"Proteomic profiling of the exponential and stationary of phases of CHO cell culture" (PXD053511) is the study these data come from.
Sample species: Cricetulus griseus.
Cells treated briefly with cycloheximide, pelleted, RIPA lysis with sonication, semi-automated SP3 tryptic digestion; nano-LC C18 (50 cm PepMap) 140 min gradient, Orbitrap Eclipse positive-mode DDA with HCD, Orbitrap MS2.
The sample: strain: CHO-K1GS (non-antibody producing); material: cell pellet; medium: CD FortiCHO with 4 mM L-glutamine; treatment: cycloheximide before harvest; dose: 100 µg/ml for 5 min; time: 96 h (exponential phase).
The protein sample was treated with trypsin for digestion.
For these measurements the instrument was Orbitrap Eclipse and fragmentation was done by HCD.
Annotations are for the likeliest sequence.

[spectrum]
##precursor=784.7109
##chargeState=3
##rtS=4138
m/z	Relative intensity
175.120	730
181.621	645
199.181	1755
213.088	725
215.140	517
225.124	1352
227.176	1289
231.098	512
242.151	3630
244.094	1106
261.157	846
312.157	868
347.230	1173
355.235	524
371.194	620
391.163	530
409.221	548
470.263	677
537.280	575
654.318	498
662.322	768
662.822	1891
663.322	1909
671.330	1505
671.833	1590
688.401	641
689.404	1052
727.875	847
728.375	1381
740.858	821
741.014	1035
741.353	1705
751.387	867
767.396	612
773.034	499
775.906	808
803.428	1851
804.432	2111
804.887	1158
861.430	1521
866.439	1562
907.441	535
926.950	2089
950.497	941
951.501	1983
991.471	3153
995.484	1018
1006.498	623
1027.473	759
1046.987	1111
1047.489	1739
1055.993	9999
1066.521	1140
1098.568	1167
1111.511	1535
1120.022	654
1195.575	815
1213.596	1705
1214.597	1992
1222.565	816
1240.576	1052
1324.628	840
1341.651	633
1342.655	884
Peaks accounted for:
* 1055.993 = y17++
* 242.151 = b2
* 991.471 = y16++
* 926.950 = y15++
* 1047.489 = y17-NH3++
* 866.439 = y7
* 1111.511 = y18-NH3++
* 861.430 = y14++
* 225.124 = b2-NH3
* 804.887 = y13++
* 1066.521 = y9
* 1046.987 = y17-H2O++
* 995.484 = y8
* 740.858 = y12++
* 175.120 = y1
* 1120.022 = y18++
* 371.194 = b3
* 537.280 = y4
* 409.221 = y3
* 215.140 = internal TL
Match: LQEEMLQREEAES(+27.99)TLQSFR - 55%; LQEEMLQREEAEST(+27.99)LQSFR - 30%
Protein: Vimentin (VIM, P48670)
Organism: Cricetulus griseus
Observed mass: 2351.111 Da